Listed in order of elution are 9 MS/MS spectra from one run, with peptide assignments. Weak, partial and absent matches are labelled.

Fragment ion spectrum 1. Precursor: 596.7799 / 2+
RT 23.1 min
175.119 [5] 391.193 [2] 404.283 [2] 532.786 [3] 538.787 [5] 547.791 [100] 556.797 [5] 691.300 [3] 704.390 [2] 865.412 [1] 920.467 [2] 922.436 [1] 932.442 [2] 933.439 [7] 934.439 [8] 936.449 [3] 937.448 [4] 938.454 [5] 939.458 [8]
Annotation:
175.119  y1 +R
391.193  y3 +SE
404.283  b1 +[+304.2071]-V
691.300  y7-H3PO4
704.390  b5-H3PO4
920.467  b7-H3PO4
547.791  parent-H3PO4(2+)
Peptide matches: {"[+304.2071]-VS[+79.9663]SGSSER": "30%", "[+304.2071]-VSSGS[+79.9663]SER": "30%", "[+304.2071]-VSS[+79.9663]GSSER": "30%"}
Species: Homo sapiens

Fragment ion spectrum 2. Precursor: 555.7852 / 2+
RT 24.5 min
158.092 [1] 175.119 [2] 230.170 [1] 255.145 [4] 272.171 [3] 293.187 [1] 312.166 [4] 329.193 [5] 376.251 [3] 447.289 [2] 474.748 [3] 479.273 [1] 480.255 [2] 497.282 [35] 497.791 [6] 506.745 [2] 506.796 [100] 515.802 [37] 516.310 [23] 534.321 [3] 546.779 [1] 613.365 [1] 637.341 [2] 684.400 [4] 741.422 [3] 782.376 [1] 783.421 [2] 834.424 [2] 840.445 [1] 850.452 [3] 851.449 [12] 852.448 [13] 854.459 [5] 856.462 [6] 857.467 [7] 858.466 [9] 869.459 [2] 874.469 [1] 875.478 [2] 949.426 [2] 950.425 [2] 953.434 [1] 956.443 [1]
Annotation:
175.119  y1 +R
272.171  y2 +P
329.193  y3 +G
497.282  y5 +PA
376.251  b1 +[+304.2071]-A
447.289  b2 +A
782.376  b5 +S[+79.9663]PA
158.092  y1-NH3
255.145  y2-NH3
312.166  y3-NH3
480.255  y5-NH3
637.341  y7-H3PO4
516.310  b3-H3PO4
613.365  b4-H3PO4
684.400  b5-H3PO4
741.422  b6-H3PO4
506.796  parent-H3PO4(2+)
546.779  parent-H2O(2+)
Peptide matches: {"[+304.2071]-AAS[+79.9663]PAGPR": "99%"}
PTMs: a TMTpro tag on the N-terminus and phosphorylation on S3 | Elemental formula: C38[13C]7H77N12[15N]2O16P | Theoretical neutral mass: 1109.5555 Da | Intensity explained: 61% | Species: Homo sapiens

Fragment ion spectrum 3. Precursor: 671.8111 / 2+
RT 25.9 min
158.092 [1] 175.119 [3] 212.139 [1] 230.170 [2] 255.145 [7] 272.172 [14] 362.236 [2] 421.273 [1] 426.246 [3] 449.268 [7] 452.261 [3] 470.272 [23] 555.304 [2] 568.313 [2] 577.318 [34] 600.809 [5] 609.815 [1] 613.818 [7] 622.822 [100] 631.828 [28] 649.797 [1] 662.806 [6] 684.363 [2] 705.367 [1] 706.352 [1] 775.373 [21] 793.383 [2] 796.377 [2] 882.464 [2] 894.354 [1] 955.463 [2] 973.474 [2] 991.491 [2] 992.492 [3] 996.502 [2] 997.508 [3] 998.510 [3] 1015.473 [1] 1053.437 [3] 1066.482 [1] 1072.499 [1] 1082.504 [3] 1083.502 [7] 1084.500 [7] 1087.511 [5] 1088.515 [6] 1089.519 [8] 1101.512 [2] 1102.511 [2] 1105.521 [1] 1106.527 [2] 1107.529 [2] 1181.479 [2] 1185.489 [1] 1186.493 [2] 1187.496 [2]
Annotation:
175.119  y1 +R
272.172  y2 +P
470.272  y4 +PT
894.354  y7 +PC[+57.0215]S[+79.9663]
362.236  b1 +[+304.2071]-G
449.268  b2 +S
706.352  b4 +PC[+57.0215]
158.092  y1-NH3
255.145  y2-NH3
452.261  y4-H2O
796.377  y7-H3PO4
775.373  b5-H3PO4
973.474  b7-H3PO4
1053.437  b7-H2O
421.273  a2
622.822  parent-H3PO4(2+)
662.806  parent-H2O(2+)
Peptide matches: {"[+304.2071]-GSPC[+57.0215]S[+79.9663]PTPR": "95%"}
PTMs: a TMTpro tag on the N-terminus, carbamidomethylation on C4 and phosphorylation on S5 | Elemental formula: C46[13C]7H89N14[15N]2O20PS | Theoretical neutral mass: 1341.6073 Da | Intensity explained: 55% | Species: Homo sapiens

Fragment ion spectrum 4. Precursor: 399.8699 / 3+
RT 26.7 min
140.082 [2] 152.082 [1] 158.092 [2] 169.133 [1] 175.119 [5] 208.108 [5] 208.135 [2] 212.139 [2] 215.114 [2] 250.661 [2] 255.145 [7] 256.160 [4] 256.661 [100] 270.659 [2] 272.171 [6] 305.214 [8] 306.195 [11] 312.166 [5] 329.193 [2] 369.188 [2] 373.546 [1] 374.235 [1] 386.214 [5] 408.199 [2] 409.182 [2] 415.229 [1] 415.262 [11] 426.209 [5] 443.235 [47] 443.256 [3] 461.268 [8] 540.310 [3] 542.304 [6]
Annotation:
175.119  y1 +R
272.171  y2 +P
329.193  y3 +G
386.214  y4 +G
443.235  y5 +G
542.304  y6 +V
158.092  y1-NH3
255.145  y2-NH3
312.166  y3-NH3
369.188  y4-NH3
426.209  y5-NH3
461.268  b2-H3PO4
305.214  whole tag
Peptide matches: {"[+304.2071]-SS[+79.9663]PVGGGPR": "65%", "[+304.2071]-S[+79.9663]SPVGGGPR": "35%"}
Species: Homo sapiens

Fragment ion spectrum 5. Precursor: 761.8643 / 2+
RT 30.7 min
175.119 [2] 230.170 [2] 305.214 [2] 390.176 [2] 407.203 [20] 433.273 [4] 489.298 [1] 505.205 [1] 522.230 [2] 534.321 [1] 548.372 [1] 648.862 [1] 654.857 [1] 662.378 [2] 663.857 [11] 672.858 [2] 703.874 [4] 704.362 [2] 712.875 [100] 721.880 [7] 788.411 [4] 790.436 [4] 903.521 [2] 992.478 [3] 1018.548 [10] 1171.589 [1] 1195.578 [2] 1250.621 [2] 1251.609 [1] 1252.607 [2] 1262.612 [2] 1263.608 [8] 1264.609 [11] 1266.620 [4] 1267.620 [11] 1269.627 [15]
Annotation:
175.119  y1 +R
433.273  b1 +[+304.2071]-Q
534.321  b2 +T
662.378  b3 +Q
790.436  b4 +Q
903.521  b5 +I
1018.548  b6 +D
407.203  y3-H3PO4
522.230  y4-H3PO4
992.478  y8-H3PO4
1250.621  b8-H3PO4
712.875  parent-H3PO4(2+)
305.214  whole tag
Peptide matches: {"[+304.2071]-QTQQIDYS[+79.9663]R": "99%"}
PTMs: a TMTpro tag on the N-terminus and phosphorylation on S8 | Elemental formula: C55[13C]7H101N16[15N]2O24P | Theoretical neutral mass: 1521.7149 Da | Intensity explained: 62% | Species: Homo sapiens

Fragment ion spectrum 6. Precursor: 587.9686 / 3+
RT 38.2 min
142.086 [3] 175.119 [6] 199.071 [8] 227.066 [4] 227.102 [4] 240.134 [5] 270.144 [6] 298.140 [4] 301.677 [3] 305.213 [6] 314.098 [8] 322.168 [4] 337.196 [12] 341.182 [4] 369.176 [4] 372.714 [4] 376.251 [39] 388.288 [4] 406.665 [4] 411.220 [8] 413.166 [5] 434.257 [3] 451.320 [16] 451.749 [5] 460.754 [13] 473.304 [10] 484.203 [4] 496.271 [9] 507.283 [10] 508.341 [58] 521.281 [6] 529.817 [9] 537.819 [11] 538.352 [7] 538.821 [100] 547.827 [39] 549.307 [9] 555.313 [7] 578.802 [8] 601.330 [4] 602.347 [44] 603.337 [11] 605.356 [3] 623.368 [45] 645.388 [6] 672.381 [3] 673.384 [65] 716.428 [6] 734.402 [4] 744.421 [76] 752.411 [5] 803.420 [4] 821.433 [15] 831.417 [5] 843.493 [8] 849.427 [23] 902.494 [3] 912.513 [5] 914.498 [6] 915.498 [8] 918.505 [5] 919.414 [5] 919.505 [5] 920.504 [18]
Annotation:
451.320  y1 +K[+304.2071]
508.341  y2 +G
623.368  y3 +D
752.411  y4 +E
919.414  y5 +S[+79.9663]
376.251  b1 +[+304.2071]-A
473.304  b2 +P
602.347  b3 +E
673.384  b4 +A
744.421  b5 +A
843.493  b6 +V
605.356  y3-H2O
734.402  y4-H2O
821.433  y5-H3PO4
411.220  y5-H3PO4(2+)
920.504  y6-H3PO4
460.754  y6-H3PO4(2+)
496.271  y7-H3PO4(2+)
912.513  b7-H3PO4
645.388  a4
716.428  a5
555.313  parent-H3PO4(3+)
227.102  int. PE
298.140  int. PEA
369.176  int. PEAA
305.213  whole tag
Peptide matches: {"[+304.2071]-APEAAVS[+79.9663]EDGK[+304.2071]": "99%"}
PTMs: a TMTpro tag on the N-terminus, phosphorylation on S7 and a TMTpro tag on K11 | Elemental formula: C60[13C]14H123N14[15N]4O28P | Theoretical neutral mass: 1760.8843 Da | Intensity explained: 57% | Species: Homo sapiens

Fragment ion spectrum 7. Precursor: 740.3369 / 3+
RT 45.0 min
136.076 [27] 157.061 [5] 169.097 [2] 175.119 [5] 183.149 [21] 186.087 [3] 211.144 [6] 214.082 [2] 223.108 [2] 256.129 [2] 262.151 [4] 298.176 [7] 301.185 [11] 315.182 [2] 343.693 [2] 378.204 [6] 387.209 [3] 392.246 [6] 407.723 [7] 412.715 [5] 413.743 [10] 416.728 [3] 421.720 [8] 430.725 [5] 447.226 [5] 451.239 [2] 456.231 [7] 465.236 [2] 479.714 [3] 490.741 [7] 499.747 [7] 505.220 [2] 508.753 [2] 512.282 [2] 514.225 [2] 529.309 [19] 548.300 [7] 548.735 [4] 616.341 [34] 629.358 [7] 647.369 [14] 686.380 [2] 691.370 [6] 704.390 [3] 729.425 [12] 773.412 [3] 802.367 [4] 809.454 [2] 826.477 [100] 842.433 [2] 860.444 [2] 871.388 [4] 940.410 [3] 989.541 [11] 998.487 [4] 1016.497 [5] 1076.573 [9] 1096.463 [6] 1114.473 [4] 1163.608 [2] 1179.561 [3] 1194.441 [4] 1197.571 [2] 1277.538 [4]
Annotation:
175.119  y1 +R
262.151  y2 +S
529.309  y5 +PAV
616.341  y6 +S
729.425  y7 +I
826.477  y8 +P
413.743  y8(2+)
989.541  y9 +Y
1076.573  y10 +S
1163.608  y11 +S
392.246  b1 +[+304.2071]-S
802.367  b5
512.282  y5-NH3
809.454  y8-NH3
548.300  b3-H3PO4
647.369  b4-H3PO4
704.390  b5-H3PO4
871.388  b6-H3PO4
169.097  int. PA
183.149  int. PI-CO
211.144  int. PI
256.129  int. SPA
298.176  int. PIS
136.076  imm. Y
Peptide matches: {"[+304.2071]-SSS[+79.9663]VGS[+79.9663]SSSYPISPAVSR": "50%", "[+304.2071]-SS[+79.9663]SVGS[+79.9663]SSSYPISPAVSR": "35%", "[+304.2071]-SSS[+79.9663]VGSS[+79.9663]SSYPISPAVSR": "5%"}
Species: Homo sapiens

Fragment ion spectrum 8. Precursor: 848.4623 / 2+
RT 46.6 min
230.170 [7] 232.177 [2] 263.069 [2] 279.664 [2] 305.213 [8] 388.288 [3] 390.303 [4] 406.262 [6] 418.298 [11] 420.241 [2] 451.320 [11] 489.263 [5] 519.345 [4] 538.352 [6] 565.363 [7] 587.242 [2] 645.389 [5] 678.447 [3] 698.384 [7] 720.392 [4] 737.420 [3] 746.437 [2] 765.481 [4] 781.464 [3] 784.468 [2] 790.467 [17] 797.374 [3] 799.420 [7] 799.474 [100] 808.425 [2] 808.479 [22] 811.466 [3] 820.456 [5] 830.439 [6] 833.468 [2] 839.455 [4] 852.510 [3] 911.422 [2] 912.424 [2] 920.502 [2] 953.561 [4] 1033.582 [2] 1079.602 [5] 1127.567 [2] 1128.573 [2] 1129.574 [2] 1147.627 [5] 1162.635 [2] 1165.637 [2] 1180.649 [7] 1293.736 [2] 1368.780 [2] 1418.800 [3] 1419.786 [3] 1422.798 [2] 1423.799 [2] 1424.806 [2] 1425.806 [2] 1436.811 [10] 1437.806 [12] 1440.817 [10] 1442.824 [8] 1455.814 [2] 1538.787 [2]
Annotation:
451.320  y1 +K[+304.2071]
565.363  y2 +N
678.447  y3 +L
765.481  y4 +S
852.510  y5 +S
953.561  y6 +T
418.298  b1 +[+304.2071]-L
519.345  b2 +T
1079.602  y8-H3PO4
1180.649  y9-H3PO4
645.389  b4-H3PO4
746.437  b5-H3PO4
833.468  b6-H3PO4
920.502  b7-H3PO4
1033.582  b8-H3PO4
1147.627  b9-H3PO4
390.303  a1
799.474  parent-H3PO4(2+)
839.455  parent-H2O(2+)
305.213  whole tag
Peptide matches: {"[+304.2071]-LTGS[+79.9663]TSSLNK[+304.2071]": "98%"}
PTMs: a TMTpro tag on the N-terminus, phosphorylation on S4 and a TMTpro tag on K10 | Elemental formula: C57[13C]14H125N14[15N]4O26P | Theoretical neutral mass: 1694.9101 Da | Intensity explained: 49% | Species: Homo sapiens

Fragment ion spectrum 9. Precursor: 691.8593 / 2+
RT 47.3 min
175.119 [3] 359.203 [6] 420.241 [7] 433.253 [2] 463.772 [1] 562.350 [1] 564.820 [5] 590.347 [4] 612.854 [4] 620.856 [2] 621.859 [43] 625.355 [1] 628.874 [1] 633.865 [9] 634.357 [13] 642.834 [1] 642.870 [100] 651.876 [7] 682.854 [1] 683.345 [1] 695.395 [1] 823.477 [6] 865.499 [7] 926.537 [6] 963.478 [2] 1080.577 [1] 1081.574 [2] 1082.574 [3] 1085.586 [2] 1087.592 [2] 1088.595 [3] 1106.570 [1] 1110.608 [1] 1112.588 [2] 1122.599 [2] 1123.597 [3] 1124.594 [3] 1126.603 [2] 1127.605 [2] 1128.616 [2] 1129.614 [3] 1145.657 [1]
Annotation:
175.119  y1 +R
359.203  y3 +PS
963.478  y8
420.241  b1 +[+304.2071]-D
590.347  b3 +GL
695.395  y6-H3PO4
865.499  y8-H3PO4
433.253  y8-H3PO4(2+)
926.537  b6-H3PO4
463.772  b6-H3PO4(2+)
562.350  a3
642.870  parent-H3PO4(2+)
682.854  parent-H2O(2+)
683.345  parent-NH3(2+)
Peptide matches: {"[+304.2071]-DGLPRT[+79.9663]PSR": "99%"}
PTMs: a TMTpro tag on the N-terminus and phosphorylation on T6 | Elemental formula: C49[13C]7H97N16[15N]2O20P | Theoretical neutral mass: 1381.7040 Da | Intensity explained: 53% | Species: Homo sapiens

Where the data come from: The specimen is from Homo sapiens. Conditions of this sample: run type: fraction series; extract: Fe-NTA phosphopeptide enrichment; fraction: 9. Enzymatic digestion was performed using trypsin. Run on Orbitrap Ascend, fragmented with HCD.